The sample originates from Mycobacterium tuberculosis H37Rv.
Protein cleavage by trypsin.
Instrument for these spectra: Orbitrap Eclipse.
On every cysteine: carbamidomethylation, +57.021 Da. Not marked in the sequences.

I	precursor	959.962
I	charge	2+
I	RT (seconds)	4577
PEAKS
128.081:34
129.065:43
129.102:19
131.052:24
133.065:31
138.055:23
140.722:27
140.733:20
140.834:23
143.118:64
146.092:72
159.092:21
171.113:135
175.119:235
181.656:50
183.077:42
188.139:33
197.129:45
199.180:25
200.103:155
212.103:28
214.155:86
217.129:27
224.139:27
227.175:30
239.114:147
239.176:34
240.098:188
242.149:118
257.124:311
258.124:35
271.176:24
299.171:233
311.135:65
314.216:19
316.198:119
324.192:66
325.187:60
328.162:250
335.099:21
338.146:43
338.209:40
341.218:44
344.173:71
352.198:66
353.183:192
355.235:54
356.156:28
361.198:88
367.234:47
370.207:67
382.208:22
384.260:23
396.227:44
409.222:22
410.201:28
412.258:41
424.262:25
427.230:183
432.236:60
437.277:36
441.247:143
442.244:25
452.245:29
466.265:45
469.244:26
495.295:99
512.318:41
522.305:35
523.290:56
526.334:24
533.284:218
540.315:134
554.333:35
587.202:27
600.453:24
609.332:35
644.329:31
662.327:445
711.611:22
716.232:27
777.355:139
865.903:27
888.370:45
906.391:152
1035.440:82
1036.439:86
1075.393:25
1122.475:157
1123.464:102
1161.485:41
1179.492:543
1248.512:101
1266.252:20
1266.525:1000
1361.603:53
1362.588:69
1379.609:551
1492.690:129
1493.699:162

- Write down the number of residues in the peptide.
  17 residues.

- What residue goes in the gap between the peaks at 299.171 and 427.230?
  The gap equals 128.059 and corresponds to glutamine (Q), which has a residue mass of 128.059.

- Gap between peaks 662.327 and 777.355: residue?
  Gap of 115.028 observed, consistent with residue mass 115.027 for aspartate (D).

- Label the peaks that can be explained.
  175.12 y1
361.20 y2
432.24 y3
533.28 y4
662.33 y5
777.36 y6
906.39 y7
1035.44 y8
1122.48 y9
1179.49 y10
1266.53 y11
1379.61 y12
1492.69 y13
171.11 b2
299.17 b3
427.23 b4
540.32 b5
344.17 y2-NH3
1161.49 y10-H2O
1248.51 y11-H2O
1361.60 y12-H2O
1362.59 y12-NH3
865.90 y15-H2O 2+
409.22 b4-H2O
410.20 b4-NH3
522.31 b5-H2O
523.29 b5-NH3
143.12 a2
271.18 a3
512.32 a5
199.18 LL-CO internal
200.10 AQ internal
214.16 QL-CO internal
227.18 LL internal
242.15 QL internal
257.12 QQ internal
258.12 AW internal
328.16 AQQ internal
355.24 QLL internal
370.21 QQL internal
441.25 AQQL internal
159.09 immonium W
1036.44 y8 isotope
1493.70 y13 isotope

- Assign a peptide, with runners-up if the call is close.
  VAQQLLSGSEEDETAWR, 0.99

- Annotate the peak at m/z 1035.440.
  That peak, m/z 1035.440, is y8: the last 8 residues (EEDETAWR), charge 1+.

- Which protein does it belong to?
  Probable multifunctional mycocerosic acid synthase membrane-associated Mas (mas, I6Y231), residues 1374 to 1390.

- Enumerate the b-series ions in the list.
  b2, b3, b4 and b5.

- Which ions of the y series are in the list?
  y1, y2, y3, y4, y5, y6, y7, y8, y9, y10, y11, y12 and y13.